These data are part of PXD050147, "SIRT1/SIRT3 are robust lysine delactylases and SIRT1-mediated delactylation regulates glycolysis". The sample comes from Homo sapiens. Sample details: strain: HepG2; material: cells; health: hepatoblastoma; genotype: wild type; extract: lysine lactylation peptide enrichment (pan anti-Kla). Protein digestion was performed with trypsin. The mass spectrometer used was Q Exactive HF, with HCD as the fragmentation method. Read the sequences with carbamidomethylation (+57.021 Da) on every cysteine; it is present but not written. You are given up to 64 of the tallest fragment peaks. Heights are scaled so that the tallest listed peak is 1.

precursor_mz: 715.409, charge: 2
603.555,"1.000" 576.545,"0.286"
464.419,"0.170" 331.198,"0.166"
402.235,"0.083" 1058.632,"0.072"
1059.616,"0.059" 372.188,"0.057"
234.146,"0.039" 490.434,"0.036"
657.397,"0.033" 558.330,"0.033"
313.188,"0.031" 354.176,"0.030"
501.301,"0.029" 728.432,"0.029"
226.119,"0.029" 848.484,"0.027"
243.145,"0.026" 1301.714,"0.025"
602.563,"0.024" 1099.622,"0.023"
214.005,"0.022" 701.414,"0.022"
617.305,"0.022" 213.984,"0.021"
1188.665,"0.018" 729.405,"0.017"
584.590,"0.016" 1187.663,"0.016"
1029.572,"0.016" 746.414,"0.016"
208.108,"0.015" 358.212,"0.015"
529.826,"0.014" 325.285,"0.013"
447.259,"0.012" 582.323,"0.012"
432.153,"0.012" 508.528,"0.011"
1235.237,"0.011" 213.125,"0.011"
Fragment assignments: 234.146: y2 | 331.198: y3 | 402.235: y4 | 501.301: y5 | 701.414: y6 | 848.484: y7 | 1058.632: y9 | 529.826: y9 2+ | 1187.663: y10 | 1301.714: y11 | 243.145: b2 | 372.188: b3 | 582.323: b5 | 729.405: b6 | 1099.622: b9 | 313.188: y3-H2O | 226.119: b2-NH3 | 354.176: b3-H2O | 358.212: int. PIF | 447.259: int. FK(lac)V | 558.330: int. PIFK(lac) | 657.397: int. PIFK(lac)V | 728.432: int. PIFK(lac)VA | 1188.665: y10 isotope
Leading candidate: KNEPIFK(lac)VAPSK
Confidence: 0.90
PTMs: lactylation on K7
Protein: U2 snRNP-associated SURP motif-containing protein (U2SURP, O15042)
Location: 749-760
Taxon: Homo sapiens
Neutral mass: 1428.803 Da
Order not shown by the fragments: P4-I5, S11-K12